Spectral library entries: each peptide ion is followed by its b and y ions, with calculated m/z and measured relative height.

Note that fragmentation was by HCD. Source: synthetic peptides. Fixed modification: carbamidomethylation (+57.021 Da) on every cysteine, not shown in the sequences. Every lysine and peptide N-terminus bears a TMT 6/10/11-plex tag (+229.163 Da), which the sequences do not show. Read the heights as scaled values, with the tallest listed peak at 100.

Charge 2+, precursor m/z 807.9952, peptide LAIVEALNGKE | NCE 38
343.254 (79) = b1
414.291 (100) = b2
505.318 (12) = y2
527.375 (75) = b3
562.340 (25) = y3
626.444 (33) = b4
676.383 (33) = y4
755.486 (33) = b5
789.467 (17) = y5
826.524 (25) = b6
860.504 (17) = y6
989.547 (21) = y7
1053.651 (4) = b8
1088.615 (17) = y8
1201.699 (4) = y9
1272.736 (4) = y10

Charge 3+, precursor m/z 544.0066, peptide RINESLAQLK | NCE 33
193.639 (3) = b1^2+
245.184 (3) = y2^2+
307.203 (4) = b3^2+
309.213 (5) = y3^2+
344.731 (4) = y4^2+
371.724 (25) = b4^2+
376.276 (92) = y1
386.271 (2) = b1
415.240 (47) = b5^2+
471.782 (65) = b6^2+
489.360 (100) = y2
507.301 (83) = b7^2+
571.330 (99) = b8^2+
613.398 (2) = b3
617.418 (65) = y3
627.872 (23) = b9^2+
688.456 (55) = y4
742.441 (4) = b4
801.540 (7) = y5
829.473 (11) = b5
888.572 (9) = y6
942.557 (12) = b6
1013.594 (16) = b7
1141.653 (8) = b8

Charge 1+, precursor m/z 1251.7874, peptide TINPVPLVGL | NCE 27
331.218 (3) = b1
444.302 (9) = b2
498.329 (15) = y5
558.345 (26) = b3
655.398 (10) = b4
694.450 (8) = y7
754.466 (100) = b5
808.493 (3) = y8
851.519 (2) = b6
964.603 (17) = b7
1063.671 (33) = b8
1120.693 (6) = b9

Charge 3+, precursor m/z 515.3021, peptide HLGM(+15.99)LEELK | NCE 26
240.660 (1) = b2^2+
245.184 (4) = y2^2+
269.171 (19) = b3^2+
342.689 (100) = b4^2+
367.229 (14) = b1
376.276 (60) = y1
399.231 (40) = b5^2+
430.768 (1) = y5^2+
463.752 (61) = b6^2+
480.313 (7) = b2
489.360 (53) = y2
504.286 (1) = y6^2+
528.273 (49) = b7^2+
537.335 (15) = b3
584.815 (5) = b8^2+
618.402 (70) = y3
684.370 (24) = b4
747.445 (34) = y4
797.454 (8) = b5
860.529 (11) = y5
926.497 (5) = b6
1055.539 (3) = b7

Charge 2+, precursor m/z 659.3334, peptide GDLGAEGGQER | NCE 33
175.119 (75) = y1
287.192 (12) = b1
304.162 (5) = y2
402.219 (100) = b2
489.242 (4) = y4
515.303 (23) = b3
546.263 (67) = y5
572.324 (13) = b4
643.361 (34) = b5
675.306 (7) = y6
746.343 (5) = y7
772.404 (65) = b6
803.364 (23) = y8
829.425 (16) = b7
886.447 (14) = b8
916.448 (56) = y9
1014.505 (17) = b9
1031.475 (4) = y10
1143.548 (25) = b10

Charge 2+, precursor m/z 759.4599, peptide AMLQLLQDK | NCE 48
301.207 (100) = b1
376.276 (43) = y1
432.248 (71) = b2
491.303 (7) = y2
545.332 (32) = b3
619.361 (5) = y3
673.390 (34) = b4
732.445 (4) = y4
786.474 (7) = b5
845.529 (2) = y5
899.559 (1) = b6

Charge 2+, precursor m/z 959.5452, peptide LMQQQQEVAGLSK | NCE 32
343.254 (91) = b1
376.276 (69) = y1
463.308 (76) = y2
474.295 (65) = b2
576.392 (23) = y3
602.353 (64) = b3
633.413 (84) = y4
704.450 (100) = y5
730.412 (54) = b4
803.519 (54) = y6
858.471 (43) = b5
932.561 (41) = y7
986.529 (32) = b6
1060.620 (41) = y8
1115.572 (67) = b7
1188.679 (27) = y9
1214.640 (51) = b8
1285.677 (35) = b9
1316.737 (27) = y10
1342.699 (17) = b10
1444.796 (20) = y11
1455.783 (13) = b11
1542.815 (10) = b12
1575.836 (26) = y12

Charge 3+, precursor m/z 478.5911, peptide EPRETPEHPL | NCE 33
229.155 (91) = y2
306.687 (2) = b3^2+
359.213 (22) = b1
366.214 (1) = y3
371.208 (2) = b4^2+
421.732 (3) = b5^2+
534.780 (69) = b7^2+
538.280 (13) = y9^2+
592.309 (1) = y5
603.309 (100) = b8^2+
1068.552 (9) = b7

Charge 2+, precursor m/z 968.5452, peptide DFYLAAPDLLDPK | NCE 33
345.197 (5) = b1
376.276 (3) = y1
473.328 (100) = y2
492.266 (6) = b2
588.355 (3) = y3
655.329 (9) = b3
768.413 (10) = b4
814.524 (2) = y5
839.450 (13) = b5
910.487 (15) = b6
1026.603 (5) = y7
1097.640 (2) = y8
1122.567 (2) = b8
1168.677 (2) = y9
1463.762 (4) = b11

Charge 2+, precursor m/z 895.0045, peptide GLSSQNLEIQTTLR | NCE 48
175.119 (77) = y1
287.192 (100) = b1
288.203 (17) = y2
389.251 (10) = y3
400.276 (49) = b2
487.308 (45) = b3
490.298 (7) = y4
574.340 (28) = b4
618.357 (5) = y5
702.398 (38) = b5
731.441 (10) = y6
816.441 (58) = b6
860.484 (2) = y7
929.525 (11) = b7
973.568 (2) = y8
1058.568 (12) = b8

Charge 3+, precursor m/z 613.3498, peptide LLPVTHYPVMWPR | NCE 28
175.119 (1) = y1
272.172 (3) = y2
343.254 (1) = b1
393.210 (5) = y6^2+
445.787 (72) = b6^2+
456.338 (8) = b2
458.251 (2) = y3
474.742 (4) = y7^2+
527.318 (41) = b7^2+
543.271 (3) = y8^2+
575.845 (1) = b8^2+
589.292 (3) = y4
593.795 (3) = y9^2+
625.379 (3) = b9^2+
652.460 (12) = b4
688.360 (3) = y5
690.899 (3) = b10^2+
753.507 (34) = b5
783.939 (2) = b11^2+
785.413 (100) = y6
890.566 (5) = b6
948.476 (18) = y7
1053.629 (2) = b7
1085.535 (2) = y8
1186.583 (2) = y9

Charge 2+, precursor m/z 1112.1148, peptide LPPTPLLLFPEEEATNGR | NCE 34
175.119 (2) = y1
343.254 (75) = b1
346.183 (1) = y3
440.307 (7) = b2
447.231 (1) = y4
518.268 (7) = y5
638.407 (8) = b4
647.311 (5) = y6
776.353 (5) = y7
793.415 (2) = y14^2+
848.544 (1) = b6
892.465 (1) = y16^2+
940.991 (100) = y17^2+
961.628 (2) = b7
1002.449 (18) = y9
1074.712 (3) = b8
1149.517 (11) = y10
1221.781 (4) = b9
1262.601 (8) = y11
1375.685 (4) = y12
1585.822 (9) = y14
1686.870 (2) = y15
1783.922 (3) = y16
1880.975 (11) = y17

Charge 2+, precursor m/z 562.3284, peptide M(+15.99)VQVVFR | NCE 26
175.119 (100) = y1
322.187 (9) = y2
377.206 (22) = b1
421.256 (6) = y3
476.274 (10) = b2
520.324 (6) = y4
604.333 (17) = b3
648.383 (12) = y5
703.401 (30) = b4
747.451 (23) = y6
802.469 (32) = b5
949.538 (18) = b6

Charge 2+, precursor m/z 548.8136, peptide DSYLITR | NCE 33
175.119 (100) = y1
276.167 (9) = y2
345.197 (34) = b1
389.251 (5) = y3
432.229 (7) = b2
502.335 (4) = y4
595.292 (31) = b3
665.398 (4) = y5
708.377 (55) = b4
752.430 (26) = y6
821.461 (33) = b5
922.508 (15) = b6